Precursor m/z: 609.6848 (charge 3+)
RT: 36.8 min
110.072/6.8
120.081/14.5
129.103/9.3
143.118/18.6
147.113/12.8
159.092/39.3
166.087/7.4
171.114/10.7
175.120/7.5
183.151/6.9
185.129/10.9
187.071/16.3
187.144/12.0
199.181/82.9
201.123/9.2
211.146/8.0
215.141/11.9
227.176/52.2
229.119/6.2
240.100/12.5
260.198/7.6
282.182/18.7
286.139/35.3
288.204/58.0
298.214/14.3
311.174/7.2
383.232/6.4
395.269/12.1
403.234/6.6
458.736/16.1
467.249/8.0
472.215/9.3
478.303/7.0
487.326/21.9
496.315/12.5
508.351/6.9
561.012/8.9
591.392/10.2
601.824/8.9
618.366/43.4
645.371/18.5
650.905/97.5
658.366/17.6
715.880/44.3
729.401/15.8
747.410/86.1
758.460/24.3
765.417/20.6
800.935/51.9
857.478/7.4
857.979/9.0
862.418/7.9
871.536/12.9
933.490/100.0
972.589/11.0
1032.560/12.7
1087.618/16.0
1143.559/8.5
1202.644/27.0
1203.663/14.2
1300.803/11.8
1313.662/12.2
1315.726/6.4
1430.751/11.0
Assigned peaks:
199.181 → a2
288.204 → y2
227.176 → b2
800.935 → y14^2
715.880 → y12^2
286.139 → int. AVD
1202.644 → y10
758.460 → y6
765.417 → y13^2
645.371 → y5
658.366 → y11^2
1087.618 → y9
298.214 → b3
871.536 → y7
972.589 → y8
1430.751 → y12
857.979 → y15^2+i
601.824 → y10^2
175.120 → y1
857.478 → y15^2
1315.726 → y11
Ranked matches: {"LLAVDLDDTLLDKNLR": "99%"}
Monoisotopic mass: 1826.0149 Da
Share of listed intensity explained: 41%
Cleavages seen: 13 of 15
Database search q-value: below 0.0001
Precursor neutral mass: 1826.033 Da
Order not shown by the fragments: D12-N14

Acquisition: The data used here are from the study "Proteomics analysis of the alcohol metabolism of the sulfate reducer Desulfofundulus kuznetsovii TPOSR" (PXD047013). Taxonomy: Desulfofundulus sp. TPOSR. Recorded for this sample: strain: TPOSR (DSM 110707); genome: GCF_011393055.1; material: cells; treatment: lactate (20 mM) as electron donor; time: mid-exponential phase. The protease used was trypsin. Measured on Orbitrap Exploris 480 (HCD).